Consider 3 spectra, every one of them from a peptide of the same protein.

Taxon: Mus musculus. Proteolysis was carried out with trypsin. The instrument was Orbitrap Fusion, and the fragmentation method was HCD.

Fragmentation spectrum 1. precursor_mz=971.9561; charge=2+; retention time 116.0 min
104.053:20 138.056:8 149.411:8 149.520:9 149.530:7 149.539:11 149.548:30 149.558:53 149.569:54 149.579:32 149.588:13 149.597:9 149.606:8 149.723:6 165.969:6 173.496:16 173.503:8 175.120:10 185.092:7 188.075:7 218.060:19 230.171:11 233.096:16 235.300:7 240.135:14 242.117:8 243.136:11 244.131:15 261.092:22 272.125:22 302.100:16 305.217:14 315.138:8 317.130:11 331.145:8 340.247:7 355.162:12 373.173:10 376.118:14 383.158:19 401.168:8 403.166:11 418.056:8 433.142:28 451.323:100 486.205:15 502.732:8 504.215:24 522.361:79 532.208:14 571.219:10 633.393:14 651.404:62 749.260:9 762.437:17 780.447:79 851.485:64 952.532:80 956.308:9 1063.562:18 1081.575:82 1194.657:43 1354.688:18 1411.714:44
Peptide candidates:
* MEDGVGC[+57.0215]LETAEEAK[+304.2071] (almost certain, 99%)
Ions assigned: y1+ = 451.323; y7+ = 1081.575; y6+ = 952.532; y4+ = 780.447; y2+ = 522.361; y5+ = 851.485; y3+ = 651.404; y10+ = 1411.714; y8+ = 1194.657; b4+ = 433.142; a5+ = 504.215; b2+ = 261.092; internal DGV = 272.125; immonium M = 104.053; internal GC[+57.0215] = 218.060; y7-H2O+ = 1063.562; y9+ = 1354.688; y4-H2O+ = 762.437; a2+ = 233.096; internal EDG = 302.100; cleaved tag = 305.217; y3-H2O+ = 633.393; b3+ = 376.118; b5+ = 532.208; internal C[+57.0215]LE = 403.166; internal VGC[+57.0215] = 317.130; internal LE = 243.136; b6-H2O+ = 571.219; b7+ = 749.260; internal GC[+57.0215]L = 331.145; internal EDGV = 401.168

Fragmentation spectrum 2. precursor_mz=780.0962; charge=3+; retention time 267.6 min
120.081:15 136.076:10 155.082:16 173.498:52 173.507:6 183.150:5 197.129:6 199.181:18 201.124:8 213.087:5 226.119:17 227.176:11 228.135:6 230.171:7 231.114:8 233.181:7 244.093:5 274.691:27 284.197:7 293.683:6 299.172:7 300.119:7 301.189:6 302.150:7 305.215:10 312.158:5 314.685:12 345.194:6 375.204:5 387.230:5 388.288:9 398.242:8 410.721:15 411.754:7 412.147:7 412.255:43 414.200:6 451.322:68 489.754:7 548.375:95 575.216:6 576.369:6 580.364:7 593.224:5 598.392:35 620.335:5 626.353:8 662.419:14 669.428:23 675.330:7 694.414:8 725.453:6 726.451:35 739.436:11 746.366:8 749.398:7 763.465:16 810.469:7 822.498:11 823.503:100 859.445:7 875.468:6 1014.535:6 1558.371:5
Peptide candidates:
* IIGLDQVAGM[+15.9949]SETALPGAFK[+304.2071] (almost certain, 99%)
Ions assigned: y5+ = 823.503; y1+ = 451.322; y5++ = 412.255; y4+ = 726.451; y2+ = 598.392; y3+ = 669.428; a2+ = 199.181; internal PGA = 226.119; internal PG = 155.082; immonium F = 120.081; b2+ = 227.176; b7+ = 739.436; cleaved tag = 305.215; b3+ = 284.197; internal QVA = 299.172; b8+ = 810.469; b10+ = 1014.535; internal GLDQ = 414.200; internal QV = 228.135; internal DQ = 244.093

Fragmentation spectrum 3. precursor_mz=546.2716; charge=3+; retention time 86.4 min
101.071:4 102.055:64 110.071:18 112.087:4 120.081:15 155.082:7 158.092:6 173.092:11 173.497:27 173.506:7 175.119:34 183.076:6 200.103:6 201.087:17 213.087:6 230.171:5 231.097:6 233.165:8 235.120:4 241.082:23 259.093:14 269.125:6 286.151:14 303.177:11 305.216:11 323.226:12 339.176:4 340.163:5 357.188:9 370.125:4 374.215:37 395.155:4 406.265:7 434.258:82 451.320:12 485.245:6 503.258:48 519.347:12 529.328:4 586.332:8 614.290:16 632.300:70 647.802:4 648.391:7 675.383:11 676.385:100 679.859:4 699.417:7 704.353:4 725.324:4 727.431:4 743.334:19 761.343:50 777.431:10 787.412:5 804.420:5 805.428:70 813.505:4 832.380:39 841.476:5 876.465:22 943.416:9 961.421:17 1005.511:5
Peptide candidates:
* [+304.2071]-Q[+0.9840]LEEAEEEAQR (almost certain, 99%)
Ions assigned: b3+ = 676.385; b1+ = 434.258; y5+ = 632.300; b4+ = 805.428; immonium E = 102.055; y6+ = 761.343; y4+ = 503.258; y7+ = 832.380; y3+ = 374.215; y1+ = 175.119; internal EE-H2O = 241.082; b5+ = 876.465; y6-H2O+ = 743.334; internal EA = 201.087; y8+ = 961.421; y5-H2O+ = 614.290; y2-NH3+ = 286.151; internal EE = 259.093; a2+ = 519.347; internal EA-CO = 173.092; cleaved tag = 305.216; y2+ = 303.177; a4+ = 777.431; y3-NH3+ = 357.188; y8-H2O+ = 943.416; a1+ = 406.265; a3+ = 648.391; y4-H2O+ = 485.245; internal EE-CO = 231.097; y1-NH3+ = 158.092; internal EA-H2O = 183.076; internal AQ = 200.103; b4-H2O+ = 787.412; b6+ = 1005.511; immonium Q = 101.071; b2-H2O+ = 529.328; immonium R-NH3 = 112.087

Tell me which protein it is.
Myosin-9 (Myh9, Q8VDD5).